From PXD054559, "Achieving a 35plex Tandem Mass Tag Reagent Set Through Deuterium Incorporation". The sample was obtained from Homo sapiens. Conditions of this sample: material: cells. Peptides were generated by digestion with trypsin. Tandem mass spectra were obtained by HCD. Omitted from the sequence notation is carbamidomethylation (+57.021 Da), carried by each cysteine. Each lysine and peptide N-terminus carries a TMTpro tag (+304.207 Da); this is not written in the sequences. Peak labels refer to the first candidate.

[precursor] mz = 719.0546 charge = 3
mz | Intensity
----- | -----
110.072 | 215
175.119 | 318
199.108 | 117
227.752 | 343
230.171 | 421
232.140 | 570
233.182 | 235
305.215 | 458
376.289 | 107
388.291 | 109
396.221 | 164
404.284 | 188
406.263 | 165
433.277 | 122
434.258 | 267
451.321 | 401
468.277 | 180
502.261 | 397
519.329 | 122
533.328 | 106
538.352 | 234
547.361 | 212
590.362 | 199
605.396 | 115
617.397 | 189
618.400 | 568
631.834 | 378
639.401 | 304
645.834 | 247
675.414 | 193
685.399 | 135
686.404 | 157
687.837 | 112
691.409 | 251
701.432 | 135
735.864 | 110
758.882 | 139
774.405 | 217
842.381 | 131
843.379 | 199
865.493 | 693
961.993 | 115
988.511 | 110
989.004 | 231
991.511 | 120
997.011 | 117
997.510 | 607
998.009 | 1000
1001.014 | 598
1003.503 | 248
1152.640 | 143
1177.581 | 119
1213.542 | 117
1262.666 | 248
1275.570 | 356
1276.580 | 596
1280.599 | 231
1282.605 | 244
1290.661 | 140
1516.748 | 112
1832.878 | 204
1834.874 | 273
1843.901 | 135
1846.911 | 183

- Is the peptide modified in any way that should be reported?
  None.

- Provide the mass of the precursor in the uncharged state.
  Neutral mass: 2154.142 Da; formula: (m/z − 1.00728) × 3.

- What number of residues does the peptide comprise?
  14 residues in total.

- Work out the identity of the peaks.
  451.321 y1 +K; 538.352 y2 +S; 639.401 y3 +T; 865.493 y5 +PE; 1152.640 y8 +SSL; 434.258 b1 +E; 396.221 b4++ +NSR; 1003.503 b6 +PD; 502.261 b6++; 1177.581 b8 +SS; 1290.661 b9 +L; 645.834 b9++; 1516.748 b11 +PE; 758.882 b11++; 774.405 b4-NH3; 406.263 a1; 1262.666 a9; 305.215 cleaved tag

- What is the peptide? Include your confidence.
  ENSRPDSSLPETSK [very high, 99%]

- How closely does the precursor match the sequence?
  The calculated m/z comes out at 719.0544, for an error of +0.3 ppm.

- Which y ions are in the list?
  y1, y2, y3, y5 and y8.

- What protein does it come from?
  DNA repair protein XRCC4 (XRCC4, Q13426), residues 297 to 310.